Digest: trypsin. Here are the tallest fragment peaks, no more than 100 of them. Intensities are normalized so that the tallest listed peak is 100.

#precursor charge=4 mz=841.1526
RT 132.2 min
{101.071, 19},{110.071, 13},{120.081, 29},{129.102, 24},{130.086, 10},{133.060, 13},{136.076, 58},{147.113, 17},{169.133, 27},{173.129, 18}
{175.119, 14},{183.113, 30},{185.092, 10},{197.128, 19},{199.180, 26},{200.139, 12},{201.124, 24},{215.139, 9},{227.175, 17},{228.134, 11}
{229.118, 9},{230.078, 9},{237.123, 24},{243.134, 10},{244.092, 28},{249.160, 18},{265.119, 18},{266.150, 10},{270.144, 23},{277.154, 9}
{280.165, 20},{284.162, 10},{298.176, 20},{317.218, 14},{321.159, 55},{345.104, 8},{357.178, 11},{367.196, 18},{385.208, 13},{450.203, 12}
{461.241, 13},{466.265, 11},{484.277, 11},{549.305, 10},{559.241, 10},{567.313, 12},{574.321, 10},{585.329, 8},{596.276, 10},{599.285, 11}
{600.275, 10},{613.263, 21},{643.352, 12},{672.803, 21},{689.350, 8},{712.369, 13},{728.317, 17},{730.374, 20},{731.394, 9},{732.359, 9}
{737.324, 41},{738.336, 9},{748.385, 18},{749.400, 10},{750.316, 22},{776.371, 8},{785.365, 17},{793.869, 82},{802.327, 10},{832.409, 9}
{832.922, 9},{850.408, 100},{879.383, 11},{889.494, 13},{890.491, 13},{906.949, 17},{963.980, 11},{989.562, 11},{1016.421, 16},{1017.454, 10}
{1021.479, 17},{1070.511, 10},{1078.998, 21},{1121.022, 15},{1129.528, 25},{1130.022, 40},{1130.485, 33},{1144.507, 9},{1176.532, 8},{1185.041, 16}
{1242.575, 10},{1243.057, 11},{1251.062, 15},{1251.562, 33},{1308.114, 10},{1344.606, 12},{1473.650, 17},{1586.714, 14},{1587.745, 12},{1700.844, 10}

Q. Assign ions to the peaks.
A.
* 147.113 = y1 +K
* 321.159 = y2 +C[+71.0371]
* 450.203 = y3 +E
* 613.263 = y4 +Y
* 750.316 = y5 +H
* 879.383 = y6 +E
* 1016.421 = y7 +H
* 1130.485 = y8 +N
* 1344.606 = y10 +TL
* 672.803 = y10++
* 1473.650 = y11 +E
* 737.324 = y11++
* 1586.714 = y12 +I
* 793.869 = y12++
* 850.408 = y13++ +I
* 906.949 = y14++ +I
* 963.980 = y15++ +N
* 1021.479 = y16++ +D
* 1078.998 = y17++ +D
* 1129.528 = y18++ +T
* 1251.062 = y20++ +DQ
* 201.124 = b2 +LS
* 385.208 = b4 +SP
* 484.277 = b5 +V
* 585.329 = b6 +T
* 748.385 = b7 +Y
* 129.102 = y1-H2O
* 130.086 = y1-NH3
* 728.317 = y11-H2O++
* 785.365 = y12-NH3++
* 1121.022 = y18-NH3++
* 1185.041 = y19-NH3++
* 1242.575 = y20-NH3++
* 183.113 = b2-H2O
* 270.144 = b3-H2O
* 367.196 = b4-H2O
* 466.265 = b5-H2O
* 567.313 = b6-H2O
* 730.374 = b7-H2O
* 173.129 = a2
* 169.133 = PV-CO internal
* 185.092 = SP internal
* 197.128 = PV internal
* 199.180 = II-CO internal
* 200.139 = NI-CO internal
* 215.139 = TL internal
* 227.175 = II internal
* 228.134 = NI internal
* 229.118 = ID internal
* 230.078 = DN internal
* 237.123 = TY-CO internal
* 243.134 = IE internal
* 244.092 = DQ internal
* 249.160 = YI-CO internal
* 265.119 = TY internal
* 266.150 = SPV-H2O internal
* 277.154 = YI internal
* 280.165 = PVT-H2O internal
* 284.162 = SPV internal
* 298.176 = PVT internal
* 345.104 = DDN internal
* 357.178 = IDQ internal
* 461.241 = PVTY internal
* 574.321 = PVTYI internal
* 689.350 = PVTYID internal
* 101.071 = Q immonium
* 110.071 = H immonium
* 136.076 = Y immonium
* 1130.022 = y18++ isotope
* 1251.562 = y20++ isotope

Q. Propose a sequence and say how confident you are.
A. LSSPVTYIDQTDDNIIIETLNHEHYEC[+71.0371]K
Chance of being right: 90%

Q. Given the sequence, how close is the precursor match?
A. The deviation from the calculated m/z of 841.1528 is -0.2 ppm.

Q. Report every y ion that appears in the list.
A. y1, y2, y3, y4, y5, y6, y7, y8, y10, y11, y12, y13, y14, y15, y16, y17, y18 and y20.